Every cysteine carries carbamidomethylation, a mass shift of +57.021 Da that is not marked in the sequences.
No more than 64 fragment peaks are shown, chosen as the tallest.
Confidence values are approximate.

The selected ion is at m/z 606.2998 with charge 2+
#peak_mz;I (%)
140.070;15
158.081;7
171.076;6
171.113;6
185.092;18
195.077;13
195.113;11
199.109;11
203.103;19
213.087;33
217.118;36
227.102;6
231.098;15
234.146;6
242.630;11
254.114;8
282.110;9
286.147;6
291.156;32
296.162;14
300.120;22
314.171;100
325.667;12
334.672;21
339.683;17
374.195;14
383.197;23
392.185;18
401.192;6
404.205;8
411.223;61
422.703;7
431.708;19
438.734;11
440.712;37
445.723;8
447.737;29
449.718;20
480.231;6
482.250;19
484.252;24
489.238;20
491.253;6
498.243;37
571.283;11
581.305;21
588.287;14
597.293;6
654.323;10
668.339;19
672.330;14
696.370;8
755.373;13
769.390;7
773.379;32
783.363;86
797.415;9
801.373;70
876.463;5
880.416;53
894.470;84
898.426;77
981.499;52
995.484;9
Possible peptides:
  ETSPTREPPPT | firm, 99%
Mods: none | Formula: C51H82N14O20 | Explained intensity: 79% | Source protein: MATH domain-containing protein (RvY_11908-1, A0A1D1VK29) | Residues: 222-232 | Observed mass: 1210.585 Da | Order not fixed by the main ion series: E1-T2, P10-T11
Identified fragments: 217.118 = y2, 314.171 = y3, 411.223 = y4, 696.370 = y6, 797.415 = y7, 894.470 = y8, 447.737 = y8 2+, 981.499 = y9, 491.253 = y9 2+, 231.098 = b2, 672.330 = b6, 801.373 = b7, 401.192 = b7 2+, 898.426 = b8, 449.718 = b8 2+, 995.484 = b9, 498.243 = b9 2+, 199.109 = y2-H2O, 296.162 = y3-H2O, 339.683 = y6-H2O 2+, 876.463 = y8-H2O, 438.734 = y8-H2O 2+, 482.250 = y9-H2O 2+, 213.087 = b2-H2O, 300.120 = b3-H2O, 654.323 = b6-H2O, 783.363 = b7-H2O, 392.185 = b7-H2O 2+, 880.416 = b8-H2O, 440.712 = b8-H2O 2+, 489.238 = b9-H2O 2+, 203.103 = a2, 773.379 = a7, 597.293 = parent-H2O 2+, 185.092 = internal SP, 195.113 = internal PP, 227.102 = internal EP, 484.252 = internal PTRE, 581.305 = internal PTREP

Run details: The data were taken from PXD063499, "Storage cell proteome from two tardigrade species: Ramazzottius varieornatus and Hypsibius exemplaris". The study covers Ramazzottius varieornatus and Hypsibius exemplaris. Conditions of this sample: material: storage cells; treatment: starved 48 h. Proteins were subjected to digestion with trypsin. Mass spectrometer: Orbitrap Exploris 480. Fragmentation method: HCD.